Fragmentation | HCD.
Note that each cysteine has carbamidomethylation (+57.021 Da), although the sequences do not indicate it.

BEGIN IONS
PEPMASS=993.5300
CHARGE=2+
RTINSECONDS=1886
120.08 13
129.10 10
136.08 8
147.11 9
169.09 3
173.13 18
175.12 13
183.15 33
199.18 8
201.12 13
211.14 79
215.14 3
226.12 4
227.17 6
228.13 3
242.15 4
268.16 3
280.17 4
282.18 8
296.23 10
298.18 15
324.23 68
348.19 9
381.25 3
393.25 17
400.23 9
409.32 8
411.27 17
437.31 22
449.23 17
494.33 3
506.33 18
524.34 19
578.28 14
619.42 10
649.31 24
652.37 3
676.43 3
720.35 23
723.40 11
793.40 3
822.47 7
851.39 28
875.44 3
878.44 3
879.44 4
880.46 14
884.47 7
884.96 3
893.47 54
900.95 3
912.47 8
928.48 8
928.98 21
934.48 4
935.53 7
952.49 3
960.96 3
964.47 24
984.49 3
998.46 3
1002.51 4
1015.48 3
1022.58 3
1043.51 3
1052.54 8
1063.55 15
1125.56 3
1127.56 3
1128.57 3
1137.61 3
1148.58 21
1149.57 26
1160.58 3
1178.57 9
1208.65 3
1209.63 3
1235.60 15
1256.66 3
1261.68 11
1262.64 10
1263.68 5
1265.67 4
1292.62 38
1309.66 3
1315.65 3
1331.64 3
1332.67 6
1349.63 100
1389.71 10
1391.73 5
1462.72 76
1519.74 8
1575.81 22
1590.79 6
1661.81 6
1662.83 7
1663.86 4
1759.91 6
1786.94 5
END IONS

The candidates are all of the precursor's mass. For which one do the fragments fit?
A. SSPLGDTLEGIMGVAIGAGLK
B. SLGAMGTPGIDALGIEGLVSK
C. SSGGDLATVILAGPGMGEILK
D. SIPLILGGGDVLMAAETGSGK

Candidate D: SIPLILGGGDVLMAAETGSGK. b and y ions matched: 1 for A, 3 for B, 1 for C and 21 for D.

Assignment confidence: 0.99
Peak assignments: 129.10: y1-H2O | 147.11: y1 | 173.13: a2 | 183.15: internal IP-CO | 199.18: internal LI-CO | 201.12: b2 | 211.14: internal IP | 227.17: internal LI | 228.13: internal LGG | 280.17: b3-H2O | 298.18: b3 | 324.23: internal IPL | 348.19: y4 | 393.25: b4-H2O | 411.27: b4 | 437.31: internal IPLI | 449.23: y5 | 494.33: internal PLILG | 506.33: b5-H2O | 524.34: b5 | 578.28: y6 | 619.42: b6-H2O | 649.31: y7 | 676.43: b7-H2O | 720.35: y8 | 851.39: y9 | 884.47: y19-H2O 2+ | 884.96: y19-NH3 2+ | 893.47: y19 2+ | 964.47: y10 | 1022.58: b11 | 1063.55: y11 | 1178.57: y12 | 1235.60: y13 | 1292.62: y14 | 1331.64: y15-H2O | 1349.63: y15 | 1462.72: y16 | 1575.81: y17